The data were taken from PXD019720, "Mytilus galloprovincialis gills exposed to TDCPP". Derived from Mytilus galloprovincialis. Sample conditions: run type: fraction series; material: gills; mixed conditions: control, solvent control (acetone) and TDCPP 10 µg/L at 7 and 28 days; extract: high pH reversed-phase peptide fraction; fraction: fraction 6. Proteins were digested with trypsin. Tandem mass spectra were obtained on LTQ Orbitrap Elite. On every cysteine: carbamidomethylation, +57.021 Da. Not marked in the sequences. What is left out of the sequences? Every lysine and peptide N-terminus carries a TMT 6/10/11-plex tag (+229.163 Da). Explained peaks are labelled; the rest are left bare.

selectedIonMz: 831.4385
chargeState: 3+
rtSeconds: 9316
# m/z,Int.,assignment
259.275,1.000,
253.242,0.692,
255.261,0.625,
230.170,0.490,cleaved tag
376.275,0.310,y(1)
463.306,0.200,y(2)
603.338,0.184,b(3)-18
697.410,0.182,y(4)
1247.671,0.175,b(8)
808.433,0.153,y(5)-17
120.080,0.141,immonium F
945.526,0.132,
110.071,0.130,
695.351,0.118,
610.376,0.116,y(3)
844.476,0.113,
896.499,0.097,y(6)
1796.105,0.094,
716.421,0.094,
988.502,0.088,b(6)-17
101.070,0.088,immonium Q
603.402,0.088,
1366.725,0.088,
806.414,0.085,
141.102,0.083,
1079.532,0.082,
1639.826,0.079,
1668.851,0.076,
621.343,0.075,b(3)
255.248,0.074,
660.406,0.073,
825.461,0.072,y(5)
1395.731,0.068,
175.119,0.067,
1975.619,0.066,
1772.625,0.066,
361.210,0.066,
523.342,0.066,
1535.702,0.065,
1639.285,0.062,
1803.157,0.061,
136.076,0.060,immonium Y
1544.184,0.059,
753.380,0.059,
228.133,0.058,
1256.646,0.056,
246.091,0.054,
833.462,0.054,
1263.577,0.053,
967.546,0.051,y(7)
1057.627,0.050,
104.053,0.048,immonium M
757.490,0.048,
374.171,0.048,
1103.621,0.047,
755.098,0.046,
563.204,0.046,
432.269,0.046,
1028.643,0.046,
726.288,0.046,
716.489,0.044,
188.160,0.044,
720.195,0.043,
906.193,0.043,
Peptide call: YLDRNNIEFMAAQSFSK, probability 99%
Chemical formula: C106[13C]8H176N26[15N]2O32S; Theoretical neutral mass: 2491.2935 Da; Mass error: +0.1 ppm; Intensity explained: 32%; Bonds covered: 9 of 16; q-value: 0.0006; From protein: aspartate transaminase (MGAL_10B042773, A0A8B6GLQ5); Position in protein: 236-252